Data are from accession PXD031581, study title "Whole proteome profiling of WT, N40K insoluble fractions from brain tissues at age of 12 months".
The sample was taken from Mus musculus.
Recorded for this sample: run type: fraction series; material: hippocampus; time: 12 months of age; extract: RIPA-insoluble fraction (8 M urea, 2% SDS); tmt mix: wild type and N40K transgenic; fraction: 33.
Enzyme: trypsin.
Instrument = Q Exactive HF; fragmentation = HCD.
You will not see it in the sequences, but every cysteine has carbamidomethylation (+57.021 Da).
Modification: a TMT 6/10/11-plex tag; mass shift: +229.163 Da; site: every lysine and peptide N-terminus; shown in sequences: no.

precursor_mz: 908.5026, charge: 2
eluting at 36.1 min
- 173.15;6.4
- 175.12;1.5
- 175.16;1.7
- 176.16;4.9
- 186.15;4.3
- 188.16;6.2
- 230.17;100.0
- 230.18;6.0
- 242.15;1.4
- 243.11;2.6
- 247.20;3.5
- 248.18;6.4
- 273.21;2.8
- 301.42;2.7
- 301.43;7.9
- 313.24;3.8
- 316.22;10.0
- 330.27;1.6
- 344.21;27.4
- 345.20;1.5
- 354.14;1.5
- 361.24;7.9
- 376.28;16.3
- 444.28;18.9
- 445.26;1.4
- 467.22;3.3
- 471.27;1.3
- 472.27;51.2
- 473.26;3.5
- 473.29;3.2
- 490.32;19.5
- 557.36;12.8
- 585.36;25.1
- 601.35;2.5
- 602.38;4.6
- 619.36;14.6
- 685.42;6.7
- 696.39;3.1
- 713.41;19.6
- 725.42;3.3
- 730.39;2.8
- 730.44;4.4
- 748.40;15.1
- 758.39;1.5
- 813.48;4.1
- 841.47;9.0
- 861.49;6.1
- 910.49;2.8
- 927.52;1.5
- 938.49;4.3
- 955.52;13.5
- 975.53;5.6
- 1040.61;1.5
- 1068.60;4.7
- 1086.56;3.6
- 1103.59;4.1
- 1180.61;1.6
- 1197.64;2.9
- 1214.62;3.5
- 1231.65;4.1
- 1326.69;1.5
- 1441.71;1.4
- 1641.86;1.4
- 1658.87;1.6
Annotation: 376.28 -> y(1); 490.32 -> y(2); 619.36 -> y(3); 748.40 -> y(4); 861.49 -> y(5); 975.53 -> y(6); 1103.59 -> y(7); 1231.65 -> y(8); 344.21 -> b(1); 472.27 -> b(2); 585.36 -> b(3); 713.41 -> b(4); 841.47 -> b(5); 955.52 -> b(6); 1068.60 -> b(7); 1197.64 -> b(8); 1326.69 -> b(9); 473.29 -> y(2)-NH3; 601.35 -> y(3)-H2O; 730.39 -> y(4)-H2O; 1086.56 -> y(7)-NH3; 1214.62 -> y(8)-NH3; 696.39 -> b(4)-NH3; 938.49 -> b(6)-NH3; 1180.61 -> b(8)-NH3; 316.22 -> a(1); 444.28 -> a(2); 557.36 -> a(3); 685.42 -> a(4); 813.48 -> a(5); 927.52 -> a(6); 1040.61 -> a(7); 242.15 -> internal-QL; 243.11 -> internal-QN; 230.17 -> whole tag
Proposed sequence: NQLQQNIEENK, 99%
Theoretical neutral mass: 1814.9892 Da
Precursor mass error: +0.8 ppm
Explained intensity: 81%
Bond coverage: 10 of 10
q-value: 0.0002
Precursor neutral mass: 1814.991 Da